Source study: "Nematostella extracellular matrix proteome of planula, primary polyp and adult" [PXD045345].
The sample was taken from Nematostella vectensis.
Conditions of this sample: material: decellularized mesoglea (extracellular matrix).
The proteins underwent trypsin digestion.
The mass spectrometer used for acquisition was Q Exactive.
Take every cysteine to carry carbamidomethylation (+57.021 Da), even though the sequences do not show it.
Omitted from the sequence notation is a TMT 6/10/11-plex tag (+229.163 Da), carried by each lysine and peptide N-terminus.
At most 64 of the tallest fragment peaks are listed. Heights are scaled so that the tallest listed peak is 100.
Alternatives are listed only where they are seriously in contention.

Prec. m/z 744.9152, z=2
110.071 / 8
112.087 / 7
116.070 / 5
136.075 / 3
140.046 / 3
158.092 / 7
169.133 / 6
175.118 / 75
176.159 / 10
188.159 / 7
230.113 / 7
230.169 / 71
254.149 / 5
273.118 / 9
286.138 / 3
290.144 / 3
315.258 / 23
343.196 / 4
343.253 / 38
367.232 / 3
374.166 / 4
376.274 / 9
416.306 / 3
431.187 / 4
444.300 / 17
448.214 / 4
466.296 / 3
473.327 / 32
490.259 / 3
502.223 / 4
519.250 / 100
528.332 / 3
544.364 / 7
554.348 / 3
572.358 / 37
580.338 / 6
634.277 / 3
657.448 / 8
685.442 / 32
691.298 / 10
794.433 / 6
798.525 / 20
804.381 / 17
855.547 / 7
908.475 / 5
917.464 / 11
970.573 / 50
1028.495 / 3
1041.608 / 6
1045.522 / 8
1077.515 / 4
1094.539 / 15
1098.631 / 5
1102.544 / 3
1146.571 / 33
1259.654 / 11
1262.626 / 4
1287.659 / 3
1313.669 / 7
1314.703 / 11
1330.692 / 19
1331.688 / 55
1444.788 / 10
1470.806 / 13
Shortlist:
1. LTQILGDAGTDR - 99%
Modified residues: only the fixed ones
Mass error: +0.8 ppm
Share of listed intensity explained: 71%
Backbone bonds with an ion: 11 of 11
Observed mass: 1487.816 Da
Residues whose order the peaks leave open: none
Explained peaks:
| m/z | ion |
|---|---|
| 175.118 | y1 |
| 290.144 | y2 |
| 448.214 | y4 |
| 519.250 | y5 |
| 634.277 | y6 |
| 691.298 | y7 |
| 804.381 | y8 |
| 917.464 | y9 |
| 1045.522 | y10 |
| 1146.571 | y11 |
| 343.253 | b1 |
| 444.300 | b2 |
| 572.358 | b3 |
| 685.442 | b4 |
| 798.525 | b5 |
| 855.547 | b6 |
| 970.573 | b7 |
| 1041.608 | b8 |
| 1098.631 | b9 |
| 1314.703 | b11 |
| 158.092 | y1-NH3 |
| 273.118 | y2-NH3 |
| 374.166 | y3-NH3 |
| 431.187 | y4-NH3 |
| 502.223 | y5-NH3 |
| 1028.495 | y10-NH3 |
| 554.348 | b3-H2O |
| 315.258 | a1 |
| 416.306 | a2 |
| 544.364 | a3 |
| 657.448 | a4 |
| 230.113 | internal-TQ |
| 286.138 | internal-LGD |
| 343.196 | internal-TQI |
| 112.087 | R-NH3 immonium |
| 230.169 | tag ion |